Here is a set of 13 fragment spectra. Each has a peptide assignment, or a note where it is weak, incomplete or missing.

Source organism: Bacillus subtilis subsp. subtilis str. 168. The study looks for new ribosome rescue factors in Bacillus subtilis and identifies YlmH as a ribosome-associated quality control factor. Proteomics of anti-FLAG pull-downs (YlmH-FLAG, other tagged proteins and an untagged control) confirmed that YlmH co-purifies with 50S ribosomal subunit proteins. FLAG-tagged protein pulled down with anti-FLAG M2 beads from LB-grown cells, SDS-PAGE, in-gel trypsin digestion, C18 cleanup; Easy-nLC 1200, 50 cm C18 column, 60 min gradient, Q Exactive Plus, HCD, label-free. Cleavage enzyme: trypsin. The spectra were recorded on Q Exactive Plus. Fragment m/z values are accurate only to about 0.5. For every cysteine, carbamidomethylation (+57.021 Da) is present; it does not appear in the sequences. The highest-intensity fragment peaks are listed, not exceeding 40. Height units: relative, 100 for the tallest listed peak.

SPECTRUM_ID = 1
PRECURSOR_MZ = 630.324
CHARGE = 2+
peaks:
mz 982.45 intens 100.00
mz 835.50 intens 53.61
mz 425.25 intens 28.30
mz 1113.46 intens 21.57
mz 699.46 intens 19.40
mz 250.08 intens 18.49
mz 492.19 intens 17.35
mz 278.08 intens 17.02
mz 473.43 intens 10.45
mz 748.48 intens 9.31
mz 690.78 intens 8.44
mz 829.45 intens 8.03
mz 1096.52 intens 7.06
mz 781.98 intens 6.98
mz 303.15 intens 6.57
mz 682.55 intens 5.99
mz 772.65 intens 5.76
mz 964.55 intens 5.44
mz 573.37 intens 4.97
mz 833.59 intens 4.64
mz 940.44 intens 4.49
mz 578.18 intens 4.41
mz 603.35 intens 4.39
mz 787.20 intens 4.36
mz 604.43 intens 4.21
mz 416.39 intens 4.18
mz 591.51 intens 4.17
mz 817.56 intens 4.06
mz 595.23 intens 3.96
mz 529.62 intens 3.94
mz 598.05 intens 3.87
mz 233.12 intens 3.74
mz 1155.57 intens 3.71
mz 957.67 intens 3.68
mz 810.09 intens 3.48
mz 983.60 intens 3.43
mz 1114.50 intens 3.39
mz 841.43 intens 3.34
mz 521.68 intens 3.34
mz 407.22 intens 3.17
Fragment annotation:
982.45: y9
835.50: y8
425.25: b3
1113.46: b10
250.08: a2
492.19: y9++
278.08: b2
473.43: y5
748.48: y7
1096.52: b10-NH3
303.15: y3
964.55: y9-H2O
573.37: y10++
940.44: b8-NH3
603.35: y6-NH3
787.20: b6
416.39: y4
817.56: y8-H2O
983.60: y9 iso1
1114.50: b10 iso1
407.22: b3-H2O
Leading candidate: NYFSQFGLGVK - firm, 99%

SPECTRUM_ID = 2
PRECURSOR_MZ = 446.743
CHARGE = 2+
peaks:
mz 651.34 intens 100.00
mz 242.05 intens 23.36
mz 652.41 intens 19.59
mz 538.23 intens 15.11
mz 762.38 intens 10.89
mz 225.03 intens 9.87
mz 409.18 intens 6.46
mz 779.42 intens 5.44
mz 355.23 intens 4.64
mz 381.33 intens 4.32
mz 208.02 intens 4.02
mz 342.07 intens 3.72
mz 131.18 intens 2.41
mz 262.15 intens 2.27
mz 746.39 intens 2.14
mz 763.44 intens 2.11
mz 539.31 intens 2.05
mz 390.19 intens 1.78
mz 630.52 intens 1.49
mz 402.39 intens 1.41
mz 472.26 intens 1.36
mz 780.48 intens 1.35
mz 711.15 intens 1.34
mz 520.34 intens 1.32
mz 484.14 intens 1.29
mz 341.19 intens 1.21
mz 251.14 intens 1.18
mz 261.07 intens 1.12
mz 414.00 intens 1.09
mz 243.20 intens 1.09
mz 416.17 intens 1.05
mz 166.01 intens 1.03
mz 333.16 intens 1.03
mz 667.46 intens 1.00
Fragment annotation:
651.34: y5
242.05: b2
652.41: y5 iso1
538.23: y4
762.38: y6-NH3
225.03: b2-NH3
409.18: y3
779.42: y6
355.23: b3
381.33: y6-H2O++
262.15: y2
746.39: b6
763.44: y6-NH3 iso1
539.31: y4 iso1
780.48: y6 iso1
Leading candidate: LQLEFDK - firm, 99%

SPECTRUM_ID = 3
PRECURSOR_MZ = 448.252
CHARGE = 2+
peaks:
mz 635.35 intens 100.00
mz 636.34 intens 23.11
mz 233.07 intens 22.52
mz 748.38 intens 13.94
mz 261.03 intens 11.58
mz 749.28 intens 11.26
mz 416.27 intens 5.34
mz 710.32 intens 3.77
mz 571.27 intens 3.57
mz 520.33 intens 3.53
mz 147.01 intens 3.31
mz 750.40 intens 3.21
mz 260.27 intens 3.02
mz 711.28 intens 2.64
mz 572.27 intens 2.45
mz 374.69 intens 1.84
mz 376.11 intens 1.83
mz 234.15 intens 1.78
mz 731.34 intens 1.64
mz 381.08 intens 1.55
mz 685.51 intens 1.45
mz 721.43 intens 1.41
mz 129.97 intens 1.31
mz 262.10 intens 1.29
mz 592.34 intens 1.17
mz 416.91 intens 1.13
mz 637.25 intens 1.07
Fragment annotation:
635.35: y5
233.07: a2
748.38: y6
261.03: b2
520.33: y4
147.01: y1
260.27: y2
Leading candidate: FLDM[Oxidation]IIK - firm, 98%

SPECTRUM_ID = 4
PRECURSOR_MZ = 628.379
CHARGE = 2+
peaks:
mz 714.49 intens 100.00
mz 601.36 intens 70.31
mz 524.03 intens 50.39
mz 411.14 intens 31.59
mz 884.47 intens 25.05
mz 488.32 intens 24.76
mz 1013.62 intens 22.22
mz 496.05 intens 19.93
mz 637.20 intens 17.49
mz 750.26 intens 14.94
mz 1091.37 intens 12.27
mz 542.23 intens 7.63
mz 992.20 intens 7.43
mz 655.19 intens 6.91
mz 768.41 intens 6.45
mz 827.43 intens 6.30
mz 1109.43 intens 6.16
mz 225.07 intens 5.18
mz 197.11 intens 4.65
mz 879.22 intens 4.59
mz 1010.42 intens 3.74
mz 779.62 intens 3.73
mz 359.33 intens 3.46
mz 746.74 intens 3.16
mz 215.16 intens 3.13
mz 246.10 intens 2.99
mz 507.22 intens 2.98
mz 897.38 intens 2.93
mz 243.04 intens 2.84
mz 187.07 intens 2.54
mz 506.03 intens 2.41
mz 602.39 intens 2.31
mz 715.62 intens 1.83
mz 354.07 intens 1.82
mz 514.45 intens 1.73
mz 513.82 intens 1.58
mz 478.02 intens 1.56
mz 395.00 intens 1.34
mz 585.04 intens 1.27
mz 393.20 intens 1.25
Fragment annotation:
714.49: y6
601.36: y5
524.03: b5-H2O
411.14: b4-H2O
884.47: y8
488.32: y4
1013.62: y9
637.20: b6-H2O
750.26: b7-H2O
1091.37: b10-H2O
542.23: b5
655.19: b6
768.41: b7
827.43: y7
225.07: b2-H2O
1010.42: b9
359.33: y3
215.16: a2
246.10: y2
507.22: y9++
897.38: b8
243.04: b2
602.39: y5 iso1
715.62: y6 iso1
354.07: b3-H2O
Leading candidate: EIEGLIIEIVK - firm, 99%

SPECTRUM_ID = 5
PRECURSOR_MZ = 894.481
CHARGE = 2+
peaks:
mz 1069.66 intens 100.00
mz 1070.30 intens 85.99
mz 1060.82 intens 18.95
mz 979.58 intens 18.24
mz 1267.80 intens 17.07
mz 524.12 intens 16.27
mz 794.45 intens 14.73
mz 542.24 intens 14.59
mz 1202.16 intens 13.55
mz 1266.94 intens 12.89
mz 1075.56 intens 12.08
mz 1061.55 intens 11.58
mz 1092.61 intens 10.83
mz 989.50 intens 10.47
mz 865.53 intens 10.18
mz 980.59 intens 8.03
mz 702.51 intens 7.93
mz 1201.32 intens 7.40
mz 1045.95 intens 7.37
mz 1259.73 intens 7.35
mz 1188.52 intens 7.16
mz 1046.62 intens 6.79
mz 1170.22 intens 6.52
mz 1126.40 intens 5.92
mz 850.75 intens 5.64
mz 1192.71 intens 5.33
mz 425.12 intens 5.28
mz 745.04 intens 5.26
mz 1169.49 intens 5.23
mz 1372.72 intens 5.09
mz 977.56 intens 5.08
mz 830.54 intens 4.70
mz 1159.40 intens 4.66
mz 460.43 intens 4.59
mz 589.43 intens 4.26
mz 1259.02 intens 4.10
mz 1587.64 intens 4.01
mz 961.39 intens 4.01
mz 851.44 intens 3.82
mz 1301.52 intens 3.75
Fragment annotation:
1075.56: y9
1259.73: y11
1188.52: y10
1372.72: y12
830.54: y7
961.39: y8
1301.52: b13
Leading candidate: DGSGVIAINMTIENLLK - good, 90%

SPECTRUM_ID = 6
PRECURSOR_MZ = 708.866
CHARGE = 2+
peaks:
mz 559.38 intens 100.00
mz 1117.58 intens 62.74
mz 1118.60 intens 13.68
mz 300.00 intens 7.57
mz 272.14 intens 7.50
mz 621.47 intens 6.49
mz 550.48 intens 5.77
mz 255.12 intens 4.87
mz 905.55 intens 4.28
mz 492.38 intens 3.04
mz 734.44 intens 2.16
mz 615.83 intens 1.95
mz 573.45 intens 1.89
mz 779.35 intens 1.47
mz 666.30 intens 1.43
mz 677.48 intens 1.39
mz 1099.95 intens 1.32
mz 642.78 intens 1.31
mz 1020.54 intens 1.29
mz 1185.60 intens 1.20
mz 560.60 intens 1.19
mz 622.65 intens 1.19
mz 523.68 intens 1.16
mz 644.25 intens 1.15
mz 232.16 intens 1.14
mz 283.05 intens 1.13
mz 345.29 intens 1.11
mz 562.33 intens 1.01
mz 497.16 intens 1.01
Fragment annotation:
559.38: y10++
1117.58: y10
1118.60: y10 iso1
300.00: b2
272.14: a2
621.47: y5
550.48: y10-H2O++
905.55: y8
492.38: y4
734.44: y6
1185.60: b10
622.65: y5 iso1
232.16: y2
Leading candidate: WLPDGNIEFLGR - good, 95%

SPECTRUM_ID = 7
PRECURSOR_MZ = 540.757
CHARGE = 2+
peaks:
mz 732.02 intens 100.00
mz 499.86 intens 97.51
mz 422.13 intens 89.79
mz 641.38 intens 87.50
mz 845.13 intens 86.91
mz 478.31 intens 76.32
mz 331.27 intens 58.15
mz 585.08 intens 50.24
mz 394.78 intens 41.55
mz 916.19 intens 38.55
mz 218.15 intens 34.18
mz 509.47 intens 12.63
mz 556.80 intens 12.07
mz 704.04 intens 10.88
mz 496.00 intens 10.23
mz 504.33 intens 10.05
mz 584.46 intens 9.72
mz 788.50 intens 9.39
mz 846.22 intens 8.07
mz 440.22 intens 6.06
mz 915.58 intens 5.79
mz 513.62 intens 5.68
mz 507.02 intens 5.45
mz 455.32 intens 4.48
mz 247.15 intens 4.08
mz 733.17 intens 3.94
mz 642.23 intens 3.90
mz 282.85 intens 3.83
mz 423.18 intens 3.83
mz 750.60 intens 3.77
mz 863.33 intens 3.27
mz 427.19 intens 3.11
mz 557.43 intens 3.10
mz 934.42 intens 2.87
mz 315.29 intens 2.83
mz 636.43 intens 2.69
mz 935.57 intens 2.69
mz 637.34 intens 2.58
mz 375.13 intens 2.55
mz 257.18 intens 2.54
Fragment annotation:
422.13: b3-H2O
641.38: y5
478.31: y4
331.27: y3
394.78: y6++
218.15: y2
788.50: y6
440.22: b3
642.23: y5 iso1
863.33: b6
Leading candidate: EYM[Oxidation]YFLAK - good, 95%

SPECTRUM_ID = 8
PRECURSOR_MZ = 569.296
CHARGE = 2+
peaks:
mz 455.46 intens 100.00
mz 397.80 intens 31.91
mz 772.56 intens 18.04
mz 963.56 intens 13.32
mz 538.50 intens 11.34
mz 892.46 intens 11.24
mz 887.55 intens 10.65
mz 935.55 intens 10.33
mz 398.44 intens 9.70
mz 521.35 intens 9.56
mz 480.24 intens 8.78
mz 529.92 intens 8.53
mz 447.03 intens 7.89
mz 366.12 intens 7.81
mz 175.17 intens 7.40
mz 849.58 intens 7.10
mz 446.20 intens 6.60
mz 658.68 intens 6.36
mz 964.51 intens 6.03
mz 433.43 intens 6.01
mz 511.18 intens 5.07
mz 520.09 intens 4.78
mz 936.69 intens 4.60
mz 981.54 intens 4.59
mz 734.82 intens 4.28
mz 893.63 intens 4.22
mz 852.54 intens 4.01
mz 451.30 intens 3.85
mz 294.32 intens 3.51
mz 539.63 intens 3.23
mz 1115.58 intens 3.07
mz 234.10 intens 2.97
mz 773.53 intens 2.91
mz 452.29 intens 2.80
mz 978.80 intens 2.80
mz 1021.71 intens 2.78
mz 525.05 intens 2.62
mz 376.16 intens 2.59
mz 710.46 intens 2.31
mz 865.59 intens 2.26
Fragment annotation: no assignments
Leading candidate: unassigned

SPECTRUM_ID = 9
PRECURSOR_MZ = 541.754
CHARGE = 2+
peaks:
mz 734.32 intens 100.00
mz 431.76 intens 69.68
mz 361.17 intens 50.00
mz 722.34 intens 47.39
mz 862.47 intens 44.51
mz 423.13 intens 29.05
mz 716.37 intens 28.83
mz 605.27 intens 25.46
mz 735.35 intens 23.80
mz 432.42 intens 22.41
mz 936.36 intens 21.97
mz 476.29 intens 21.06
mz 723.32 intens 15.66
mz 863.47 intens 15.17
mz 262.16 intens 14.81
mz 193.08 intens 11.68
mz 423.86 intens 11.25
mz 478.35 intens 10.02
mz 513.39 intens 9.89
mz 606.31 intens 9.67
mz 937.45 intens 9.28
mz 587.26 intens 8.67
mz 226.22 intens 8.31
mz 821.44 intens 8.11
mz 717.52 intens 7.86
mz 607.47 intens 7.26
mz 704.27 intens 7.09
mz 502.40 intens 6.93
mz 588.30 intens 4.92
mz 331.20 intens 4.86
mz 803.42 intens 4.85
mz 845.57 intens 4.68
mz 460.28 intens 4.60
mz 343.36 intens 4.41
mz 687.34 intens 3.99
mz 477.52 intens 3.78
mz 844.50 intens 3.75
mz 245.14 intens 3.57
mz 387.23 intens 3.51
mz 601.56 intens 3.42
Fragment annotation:
605.27: b5
735.35: y6
936.36: b8
476.29: b4
262.16: y2
478.35: y4
606.31: b5 iso1
937.45: b8 iso1
587.26: b5-H2O
821.44: b7
331.20: b3-NH3
803.42: b7-H2O
460.28: y4-H2O
245.14: y2-NH3
Leading candidate: VFTQETDDK - good, 90%

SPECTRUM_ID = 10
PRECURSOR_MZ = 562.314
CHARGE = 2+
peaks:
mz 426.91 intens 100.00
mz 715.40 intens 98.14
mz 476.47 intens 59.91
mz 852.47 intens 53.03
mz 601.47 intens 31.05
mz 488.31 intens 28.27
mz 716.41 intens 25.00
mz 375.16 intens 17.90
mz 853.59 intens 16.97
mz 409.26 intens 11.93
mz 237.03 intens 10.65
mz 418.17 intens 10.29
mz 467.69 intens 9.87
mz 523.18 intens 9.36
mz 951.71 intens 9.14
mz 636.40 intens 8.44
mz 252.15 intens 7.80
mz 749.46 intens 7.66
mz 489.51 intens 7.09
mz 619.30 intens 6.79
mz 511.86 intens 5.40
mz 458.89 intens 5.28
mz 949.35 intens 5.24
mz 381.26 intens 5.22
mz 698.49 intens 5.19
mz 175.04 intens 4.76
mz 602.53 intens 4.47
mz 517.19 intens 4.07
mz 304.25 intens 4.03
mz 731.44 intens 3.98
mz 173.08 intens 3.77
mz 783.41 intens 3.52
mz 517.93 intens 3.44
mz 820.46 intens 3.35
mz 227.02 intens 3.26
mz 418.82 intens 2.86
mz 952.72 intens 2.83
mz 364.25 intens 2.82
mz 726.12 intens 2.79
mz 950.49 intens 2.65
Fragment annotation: no assignments
Leading candidate: none found

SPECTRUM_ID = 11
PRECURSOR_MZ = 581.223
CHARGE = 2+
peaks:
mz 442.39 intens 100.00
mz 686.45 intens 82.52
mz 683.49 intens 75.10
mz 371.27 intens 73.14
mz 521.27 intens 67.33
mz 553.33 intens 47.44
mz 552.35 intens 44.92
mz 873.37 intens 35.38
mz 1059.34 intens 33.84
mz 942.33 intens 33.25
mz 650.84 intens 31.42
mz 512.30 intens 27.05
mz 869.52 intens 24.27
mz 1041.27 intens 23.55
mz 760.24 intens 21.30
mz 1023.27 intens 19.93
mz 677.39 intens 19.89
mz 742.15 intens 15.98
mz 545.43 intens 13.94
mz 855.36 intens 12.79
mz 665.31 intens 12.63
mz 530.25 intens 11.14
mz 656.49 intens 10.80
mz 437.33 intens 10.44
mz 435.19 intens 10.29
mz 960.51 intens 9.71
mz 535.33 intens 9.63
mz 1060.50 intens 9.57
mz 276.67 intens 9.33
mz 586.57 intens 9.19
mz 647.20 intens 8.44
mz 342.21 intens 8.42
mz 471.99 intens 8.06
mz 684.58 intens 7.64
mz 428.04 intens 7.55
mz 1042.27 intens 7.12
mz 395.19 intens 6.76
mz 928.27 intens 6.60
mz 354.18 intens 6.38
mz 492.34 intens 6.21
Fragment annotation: no assignments
Leading candidate: no peptide assigned

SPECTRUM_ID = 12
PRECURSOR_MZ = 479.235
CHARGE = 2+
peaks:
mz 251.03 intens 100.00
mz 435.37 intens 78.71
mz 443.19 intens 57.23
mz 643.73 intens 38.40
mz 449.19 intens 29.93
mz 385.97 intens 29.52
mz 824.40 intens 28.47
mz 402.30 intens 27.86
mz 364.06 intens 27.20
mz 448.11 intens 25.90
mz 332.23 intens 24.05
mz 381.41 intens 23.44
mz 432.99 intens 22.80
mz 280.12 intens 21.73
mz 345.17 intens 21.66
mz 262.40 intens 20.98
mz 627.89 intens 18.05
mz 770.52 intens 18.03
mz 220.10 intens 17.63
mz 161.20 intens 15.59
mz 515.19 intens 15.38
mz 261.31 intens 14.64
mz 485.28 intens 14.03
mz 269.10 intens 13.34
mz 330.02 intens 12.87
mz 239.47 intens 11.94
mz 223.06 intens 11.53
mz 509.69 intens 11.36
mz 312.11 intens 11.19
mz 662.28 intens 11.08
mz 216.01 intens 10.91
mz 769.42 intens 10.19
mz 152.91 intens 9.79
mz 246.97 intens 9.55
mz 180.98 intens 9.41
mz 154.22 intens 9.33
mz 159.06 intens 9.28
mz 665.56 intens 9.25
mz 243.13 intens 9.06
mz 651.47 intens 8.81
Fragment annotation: no assignments
Leading candidate: no confident match

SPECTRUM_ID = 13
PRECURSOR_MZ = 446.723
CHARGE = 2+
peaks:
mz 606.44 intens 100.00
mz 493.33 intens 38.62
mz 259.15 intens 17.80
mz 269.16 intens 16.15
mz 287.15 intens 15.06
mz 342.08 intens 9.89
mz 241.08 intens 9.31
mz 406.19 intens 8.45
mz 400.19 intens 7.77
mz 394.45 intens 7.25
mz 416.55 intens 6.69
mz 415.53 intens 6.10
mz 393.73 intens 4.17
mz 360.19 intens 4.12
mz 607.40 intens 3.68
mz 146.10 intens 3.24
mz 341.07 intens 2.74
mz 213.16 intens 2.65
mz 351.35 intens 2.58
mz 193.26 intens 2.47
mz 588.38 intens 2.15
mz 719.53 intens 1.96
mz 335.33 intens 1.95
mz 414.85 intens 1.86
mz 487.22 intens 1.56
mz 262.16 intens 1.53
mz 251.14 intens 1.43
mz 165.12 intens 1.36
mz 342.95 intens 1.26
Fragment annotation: no assignments
Leading candidate: no peptide assigned